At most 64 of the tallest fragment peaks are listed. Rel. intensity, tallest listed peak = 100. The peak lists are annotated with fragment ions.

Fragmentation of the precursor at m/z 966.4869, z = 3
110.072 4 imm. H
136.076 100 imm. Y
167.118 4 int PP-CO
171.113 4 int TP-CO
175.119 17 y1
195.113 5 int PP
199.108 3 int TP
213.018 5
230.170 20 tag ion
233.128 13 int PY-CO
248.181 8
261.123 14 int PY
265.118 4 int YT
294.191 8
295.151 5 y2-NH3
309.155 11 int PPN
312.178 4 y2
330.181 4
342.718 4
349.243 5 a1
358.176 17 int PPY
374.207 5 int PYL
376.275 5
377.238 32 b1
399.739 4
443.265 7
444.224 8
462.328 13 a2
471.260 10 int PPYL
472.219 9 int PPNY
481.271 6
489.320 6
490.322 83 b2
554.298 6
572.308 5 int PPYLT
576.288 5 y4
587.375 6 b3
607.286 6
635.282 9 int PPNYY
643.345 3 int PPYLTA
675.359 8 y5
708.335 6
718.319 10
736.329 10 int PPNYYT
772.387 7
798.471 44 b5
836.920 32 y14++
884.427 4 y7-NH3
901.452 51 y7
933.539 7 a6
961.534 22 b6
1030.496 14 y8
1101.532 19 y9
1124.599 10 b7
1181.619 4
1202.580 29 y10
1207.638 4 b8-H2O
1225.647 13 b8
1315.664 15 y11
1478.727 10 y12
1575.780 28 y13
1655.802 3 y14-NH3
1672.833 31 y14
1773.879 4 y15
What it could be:
1) (+229.16)-FIPPNYYTPPYLTAEPEVTYHR (99%)
Chemical formula: C136[13C]4H198N29[15N]O37
Theoretical neutral mass: 2896.4639 Da
Bond coverage: 18 of 21
Observed mass: 2896.439 Da

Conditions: The sample was obtained from Equus caballus. The sample: strain: Warmblood; material: gluteus medius muscle; mixed groups: myofibrillar myopathy and control horses in one TMT10 set; extract: RIPA buffer protein extract, tryptic peptides. Proteins were subjected to digestion with trypsin. Spectrometer: Q Exactive HF.